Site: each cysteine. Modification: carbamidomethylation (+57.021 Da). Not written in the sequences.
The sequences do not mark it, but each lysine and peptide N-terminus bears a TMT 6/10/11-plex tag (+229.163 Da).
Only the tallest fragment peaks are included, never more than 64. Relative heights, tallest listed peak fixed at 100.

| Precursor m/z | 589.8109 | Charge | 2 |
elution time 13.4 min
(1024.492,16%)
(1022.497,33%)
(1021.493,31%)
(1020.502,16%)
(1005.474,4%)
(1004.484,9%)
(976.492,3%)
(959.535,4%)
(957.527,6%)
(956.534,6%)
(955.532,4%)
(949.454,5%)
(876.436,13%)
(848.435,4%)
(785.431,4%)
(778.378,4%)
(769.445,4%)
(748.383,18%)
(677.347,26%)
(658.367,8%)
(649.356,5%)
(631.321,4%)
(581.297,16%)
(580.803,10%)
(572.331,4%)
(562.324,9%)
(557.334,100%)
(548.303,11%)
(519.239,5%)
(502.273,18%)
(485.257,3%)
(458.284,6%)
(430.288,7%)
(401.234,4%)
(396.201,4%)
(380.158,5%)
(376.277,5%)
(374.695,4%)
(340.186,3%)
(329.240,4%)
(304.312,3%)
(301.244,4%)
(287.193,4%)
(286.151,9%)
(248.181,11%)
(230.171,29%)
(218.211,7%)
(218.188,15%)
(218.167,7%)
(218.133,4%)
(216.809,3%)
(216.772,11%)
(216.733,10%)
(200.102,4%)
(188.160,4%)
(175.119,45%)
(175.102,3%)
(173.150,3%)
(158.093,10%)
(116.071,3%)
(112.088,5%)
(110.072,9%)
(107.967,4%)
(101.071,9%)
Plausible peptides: {"GNFEAQQR": 0.99}
Mods: only the fixed ones
Elemental formula: C47[13C]4H80N15[15N]O16
Calculated mass: 1177.6043 Da
Error: +2.5 ppm
Intensity explained: 37%
Bond coverage: 7 of 7
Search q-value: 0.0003
From protein: Hermansky-Pudlak syndrome 5 protein homolog (Saa4, Q7TMC3)
Organism: Rattus norvegicus
Neutral mass: 1177.607 Da
Fragment matches: Imm-Q 101.071, Imm-R-NH3 112.088, y1-NH3 158.093, y1 175.119, whole tag 230.171, y2-NH3 286.151, b1 287.193, b2 401.234, y4 502.273, b3 548.303, p-H2O 2+ 580.803, p-NH3 2+ 581.297, y5 631.321, b4 677.347, b5 748.383, y6 778.378, b6 876.436, b7 1004.484

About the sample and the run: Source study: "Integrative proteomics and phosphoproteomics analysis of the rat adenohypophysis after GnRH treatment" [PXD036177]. The biological source of the sample is Rattus norvegicus. Digestion of the proteins employed trypsin. MS/MS on Q Exactive HF, fragmentation by HCD.